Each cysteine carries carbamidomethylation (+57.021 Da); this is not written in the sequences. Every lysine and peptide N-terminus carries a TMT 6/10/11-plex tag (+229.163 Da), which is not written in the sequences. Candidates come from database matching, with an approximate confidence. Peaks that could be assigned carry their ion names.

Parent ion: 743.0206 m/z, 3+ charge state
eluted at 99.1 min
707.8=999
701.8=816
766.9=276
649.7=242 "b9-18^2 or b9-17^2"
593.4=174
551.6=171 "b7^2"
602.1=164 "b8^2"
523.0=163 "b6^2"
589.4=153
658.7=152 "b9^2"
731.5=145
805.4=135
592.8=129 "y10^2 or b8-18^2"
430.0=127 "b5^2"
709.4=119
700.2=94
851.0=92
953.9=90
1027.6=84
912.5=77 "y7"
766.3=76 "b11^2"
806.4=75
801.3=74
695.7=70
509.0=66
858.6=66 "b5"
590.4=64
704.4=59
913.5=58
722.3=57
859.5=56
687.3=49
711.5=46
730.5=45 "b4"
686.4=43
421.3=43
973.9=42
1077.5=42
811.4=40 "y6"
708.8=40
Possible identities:
1. SHFEQWGTLTDCVVM(+31.99)R [85%]
Calculated mass: 2226.0401 Da
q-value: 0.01
Residues whose order the peaks leave open: S1-E4, C12-R16

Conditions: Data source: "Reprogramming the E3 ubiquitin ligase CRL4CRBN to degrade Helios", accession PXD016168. The analysed material came from Homo sapiens. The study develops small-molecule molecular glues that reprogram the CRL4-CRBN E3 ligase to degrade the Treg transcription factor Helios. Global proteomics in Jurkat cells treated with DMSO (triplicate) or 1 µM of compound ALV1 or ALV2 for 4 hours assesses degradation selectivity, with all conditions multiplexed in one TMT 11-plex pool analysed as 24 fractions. Digest: trypsin. Acquisition details: instrument Orbitrap Fusion Lumos, fragmentation CID. MS2 resolution: low (0.5 m/z tolerance).